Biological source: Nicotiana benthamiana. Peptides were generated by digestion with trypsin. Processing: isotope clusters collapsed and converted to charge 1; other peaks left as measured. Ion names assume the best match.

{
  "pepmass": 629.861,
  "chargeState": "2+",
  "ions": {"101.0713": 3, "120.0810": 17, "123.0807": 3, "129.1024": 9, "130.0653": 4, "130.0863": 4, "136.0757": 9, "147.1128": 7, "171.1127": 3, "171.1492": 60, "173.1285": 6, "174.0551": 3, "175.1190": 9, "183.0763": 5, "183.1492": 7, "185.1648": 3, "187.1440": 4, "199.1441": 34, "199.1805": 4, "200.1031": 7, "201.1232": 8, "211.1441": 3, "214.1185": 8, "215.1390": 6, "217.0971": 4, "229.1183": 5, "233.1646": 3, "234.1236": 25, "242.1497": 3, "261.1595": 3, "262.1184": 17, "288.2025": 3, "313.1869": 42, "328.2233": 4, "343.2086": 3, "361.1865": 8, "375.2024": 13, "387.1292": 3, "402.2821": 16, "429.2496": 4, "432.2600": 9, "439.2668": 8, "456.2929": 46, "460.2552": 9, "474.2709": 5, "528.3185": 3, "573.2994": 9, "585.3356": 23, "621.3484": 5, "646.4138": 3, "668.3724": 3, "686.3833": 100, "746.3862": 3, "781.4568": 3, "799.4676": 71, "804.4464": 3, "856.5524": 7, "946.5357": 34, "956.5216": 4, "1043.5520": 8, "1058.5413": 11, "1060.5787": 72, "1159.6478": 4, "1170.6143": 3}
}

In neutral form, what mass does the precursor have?
Subtract 1.00728 from the m/z and multiply the result by 2: 1257.707 Da.

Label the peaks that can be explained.
  288.2025 y2 +RL
  456.2929 y4 +PA
  585.3356 y5 +E
  686.3833 y6 +T
  799.4676 y7 +L
  946.5357 y8 +F
  1060.5787 y9 +N
  1159.6478 y10 +V
  199.1441 b2 +VV
  313.1869 b3 +N
  460.2552 b4 +F
  439.2668 y4-NH3
  668.3724 y6-H2O
  781.4568 y7-H2O
  1043.5520 y9-NH3
  171.1492 a2
  432.2600 a4
  621.3484 parent-NH3++
  187.1440 internal LT-CO
  214.1185 internal VN
  215.1390 internal LT
  233.1646 internal FL-CO
  234.1236 internal NF-CO
  261.1595 internal FL
  262.1184 internal NF
  361.1865 internal VNF
  375.2024 internal NFL
  474.2709 internal VNFL
  120.0810 imm F

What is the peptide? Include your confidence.
VVNFLTEPARL (99%)

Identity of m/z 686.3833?
The annotation at m/z 686.3833 is y6, which stands for the last 6 residues (TEPARL), charge 1+.

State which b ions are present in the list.
b2, b3 and b4.

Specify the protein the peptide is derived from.
AP-3 complex subunit beta (LOC104244813, A0A1U7Y9J7, Nicotiana sylvestris), residues 1123 to 1133 (shared; other genes: 1).